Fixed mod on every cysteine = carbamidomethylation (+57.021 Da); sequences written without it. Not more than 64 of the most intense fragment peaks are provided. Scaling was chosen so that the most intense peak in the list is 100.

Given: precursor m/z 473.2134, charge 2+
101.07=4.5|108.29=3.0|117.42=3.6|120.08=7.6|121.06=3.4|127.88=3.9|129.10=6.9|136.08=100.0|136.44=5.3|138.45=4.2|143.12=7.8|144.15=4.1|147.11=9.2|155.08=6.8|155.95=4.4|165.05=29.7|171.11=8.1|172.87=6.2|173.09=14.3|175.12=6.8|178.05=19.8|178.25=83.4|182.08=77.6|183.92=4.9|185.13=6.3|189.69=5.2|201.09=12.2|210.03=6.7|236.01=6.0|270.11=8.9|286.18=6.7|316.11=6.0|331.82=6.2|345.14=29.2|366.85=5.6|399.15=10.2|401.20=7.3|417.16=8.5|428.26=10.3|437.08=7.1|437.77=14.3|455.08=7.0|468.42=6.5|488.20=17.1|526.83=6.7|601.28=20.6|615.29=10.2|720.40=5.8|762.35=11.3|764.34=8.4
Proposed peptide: AEDTAIYY, moderate, 75%; AEDTALYY, very weak, 20%
Matched peaks, taking the likeliest candidate:
182.08 → y(1)
345.14 → y(2)
201.09 → b(2)
316.11 → b(3)
417.16 → b(4)
488.20 → b(5)
601.28 → b(6)
764.34 → b(7)
399.15 → b(4)-H2O
173.09 → a(2)
185.13 → int AI
286.18 → int TAI
401.20 → int DTAI
136.08 → imm(Y)

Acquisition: Sample source (organism): Homo sapiens. The protease used was trypsin. Fragmentation was carried out by HCD, with Orbitrap Fusion Lumos as the instrument.